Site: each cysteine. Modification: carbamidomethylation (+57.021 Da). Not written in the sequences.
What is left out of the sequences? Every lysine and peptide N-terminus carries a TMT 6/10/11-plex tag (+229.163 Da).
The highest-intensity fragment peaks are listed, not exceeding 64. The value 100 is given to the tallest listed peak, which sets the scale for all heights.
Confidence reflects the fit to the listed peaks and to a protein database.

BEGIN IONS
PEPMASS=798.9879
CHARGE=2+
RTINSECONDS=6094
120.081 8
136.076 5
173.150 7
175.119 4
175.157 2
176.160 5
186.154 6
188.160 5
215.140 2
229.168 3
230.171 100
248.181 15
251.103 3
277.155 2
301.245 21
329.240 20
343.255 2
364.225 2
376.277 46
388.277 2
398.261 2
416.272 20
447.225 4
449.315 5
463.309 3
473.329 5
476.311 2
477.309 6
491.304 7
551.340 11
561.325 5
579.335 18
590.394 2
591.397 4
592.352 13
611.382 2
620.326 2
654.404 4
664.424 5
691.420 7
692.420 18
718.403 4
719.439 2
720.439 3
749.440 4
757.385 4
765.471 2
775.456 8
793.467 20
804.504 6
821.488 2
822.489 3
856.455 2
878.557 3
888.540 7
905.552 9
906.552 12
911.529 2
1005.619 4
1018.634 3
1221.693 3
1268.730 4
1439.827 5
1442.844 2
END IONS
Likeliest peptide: VSYLTLVTDK
Probability: 0.99
Modified residues: only the fixed ones
Chemical formula: C68[13C]8H127N13[15N]2O21
Calculated mass: 1595.9540 Da
Matched intensity: 75%
Residues the ladder does not order: none
Assigned peaks: {"376.277": "y1", "491.304": "y2", "592.352": "y3", "691.420": "y4", "804.504": "y5", "905.552": "y6", "1018.634": "y7", "1268.730": "y9", "329.240": "b1", "416.272": "b2", "579.335": "b3", "692.420": "b4", "793.467": "b5", "906.552": "b6", "1005.619": "b7", "1221.693": "b9", "398.261": "b2-H2O", "561.325": "b3-H2O", "775.456": "b5-H2O", "888.540": "b6-H2O", "301.245": "a1", "388.277": "a2", "551.340": "a3", "664.424": "a4", "765.471": "a5", "878.557": "a6", "215.140": "internal-LT", "251.103": "internal-SY", "277.155": "internal-YL", "136.076": "imm. Y", "230.171": "whole tag"}

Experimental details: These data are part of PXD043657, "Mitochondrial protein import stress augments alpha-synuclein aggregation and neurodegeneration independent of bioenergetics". The material is from Mus musculus. Recorded for this sample: material: spinal cord, Triton X-100 insoluble fraction; extract: 0.5% Triton X-100 insoluble fraction. The digest was prepared with trypsin. Measurements were performed with Orbitrap Fusion Lumos as the instrument.